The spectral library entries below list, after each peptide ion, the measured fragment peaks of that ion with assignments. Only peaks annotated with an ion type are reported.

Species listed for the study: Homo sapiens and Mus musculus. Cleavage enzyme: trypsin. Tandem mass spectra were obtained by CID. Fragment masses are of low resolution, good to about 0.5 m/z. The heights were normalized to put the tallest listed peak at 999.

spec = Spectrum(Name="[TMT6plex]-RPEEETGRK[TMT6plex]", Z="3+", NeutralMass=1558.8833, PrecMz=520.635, mz=[345.7, 410.2, 587.9, 474.8, 592.9, 376.2, 741.3, 612.3, 386.1, 613.4, 673.3, 377.2], abundance=[999, 633, 608, 422, 329, 309, 258, 191, 183, 41, 40, 40], annotation=["y4++", "y5++", "y8++", "y6++", "b8++", "y1+", "b4+", "b3+", "b1+", "b3+ 13C", "y4-NH3+", "y1+ 13C"])
Certainty: 99%

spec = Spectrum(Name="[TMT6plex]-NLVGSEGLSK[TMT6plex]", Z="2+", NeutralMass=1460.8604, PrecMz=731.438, mz=[722.5, 906.4, 457.1, 556.3, 1005.3, 633.2, 344.1, 829.5, 376.2, 429.2, 1006.3, 907.2, 528.3, 1118.6, 634.4, 463.2, 1086.4, 830.5, 886.3, 811.4, 999.4, 557.4], abundance=[999, 719, 585, 524, 501, 437, 303, 234, 216, 170, 163, 158, 143, 137, 134, 121, 92, 76, 73, 73, 70, 59], annotation=["precursor-H2O++", "y7+", "b2+", "b3+", "y8+", "y4+", "b1+", "b6+", "y1+", "a2+", "y8+ 13C", "y7+ 13C", "a3+", "y9+", "y4+ 13C", "y2+", "b9+", "b6+ 13C", "b7+", "b6-H2O+", "b8+", "b3+ 13C"])
Certainty: 99%

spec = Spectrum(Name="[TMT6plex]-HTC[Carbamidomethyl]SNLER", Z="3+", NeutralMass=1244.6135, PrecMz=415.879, mz=[409.8, 618.1, 367.1, 440.0, 400.1, 531.2, 175.2, 619.2, 304.2, 389.8, 368.0, 532.2], abundance=[999, 167, 145, 89, 84, 46, 35, 31, 31, 23, 17, 12], annotation=["precursor-H2O+++", "y5+", "b1+", "y7++ or a2+", "y3-NH3+", "y4+", "y1+", "y5+ 13C", "y2+", "y6++", "b1+ 13C", "y4+ 13C"])
Certainty: 90%